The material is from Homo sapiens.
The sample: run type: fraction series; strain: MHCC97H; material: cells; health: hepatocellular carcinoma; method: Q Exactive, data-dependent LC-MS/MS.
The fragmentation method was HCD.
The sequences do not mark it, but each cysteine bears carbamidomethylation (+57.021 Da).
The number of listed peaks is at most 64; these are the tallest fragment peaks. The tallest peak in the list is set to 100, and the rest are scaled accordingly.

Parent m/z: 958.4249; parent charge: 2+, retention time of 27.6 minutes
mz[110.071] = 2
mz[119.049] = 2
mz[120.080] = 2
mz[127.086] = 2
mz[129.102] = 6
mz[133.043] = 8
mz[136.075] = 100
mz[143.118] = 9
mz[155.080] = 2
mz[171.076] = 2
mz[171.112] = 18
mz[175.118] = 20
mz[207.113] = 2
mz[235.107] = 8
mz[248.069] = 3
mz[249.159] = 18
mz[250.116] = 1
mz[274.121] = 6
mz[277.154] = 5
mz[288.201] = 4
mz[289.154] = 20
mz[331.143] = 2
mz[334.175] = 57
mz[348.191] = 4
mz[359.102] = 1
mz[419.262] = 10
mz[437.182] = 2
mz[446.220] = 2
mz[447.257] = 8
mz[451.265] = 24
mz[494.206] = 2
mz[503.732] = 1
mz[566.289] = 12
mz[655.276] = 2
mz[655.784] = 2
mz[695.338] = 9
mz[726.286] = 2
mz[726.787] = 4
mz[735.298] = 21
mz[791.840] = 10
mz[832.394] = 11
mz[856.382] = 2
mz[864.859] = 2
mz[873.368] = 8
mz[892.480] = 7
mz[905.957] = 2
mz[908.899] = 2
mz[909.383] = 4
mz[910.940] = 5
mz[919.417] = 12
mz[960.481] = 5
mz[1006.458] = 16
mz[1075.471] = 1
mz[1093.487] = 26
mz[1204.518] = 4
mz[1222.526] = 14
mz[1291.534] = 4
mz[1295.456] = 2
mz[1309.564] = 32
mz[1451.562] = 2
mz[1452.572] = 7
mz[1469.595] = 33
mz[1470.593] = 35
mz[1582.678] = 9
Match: VAYICSESSSHEDYIR
Certainty: very high
Not ruled out: none close
Error: -3.4 ppm
Bond coverage: 15 of 15
Protein match: Biliverdin reductase A (BLVRA, P53004)
Protein positions: 70-85
Organism: Homo sapiens
Order not shown by the fragments: none
Fragment matches: 175.118: y1+, 288.201: y2+, 451.265: y3+, 566.289: y4+, 695.338: y5+, 832.394: y6+, 919.417: y7+, 1006.458: y8+, 503.732: y8++, 1093.487: y9+, 1222.526: y10+, 1309.564: y11+, 655.276: y11++, 1469.595: y12+, 735.298: y12++, 1582.678: y13+, 791.840: y13++, 873.368: y14++, 908.899: y15++, 171.112: b2+, 334.175: b3+, 447.257: b4+, 1075.471: y9-H2O+, 1204.518: y10-H2O+, 1291.534: y11-H2O+, 1451.562: y12-H2O+, 1452.572: y12-NH3+, 726.286: y12-H2O++, 726.787: y12-NH3++, 864.859: y14-NH3++, 143.118: a2+, 419.262: a4+, 207.113: int. AY-CO, 235.107: int. AY, 248.069: int. CS, 249.159: int. YI-CO, 274.121: int. IC, 277.154: int. YI, 348.191: int. AYI, 437.182: int. YIC, 110.071: Imm-H, 133.043: Imm-C(cam), 136.075: Imm-Y, 655.784: y11++ iso1, 1470.593: y12+ iso1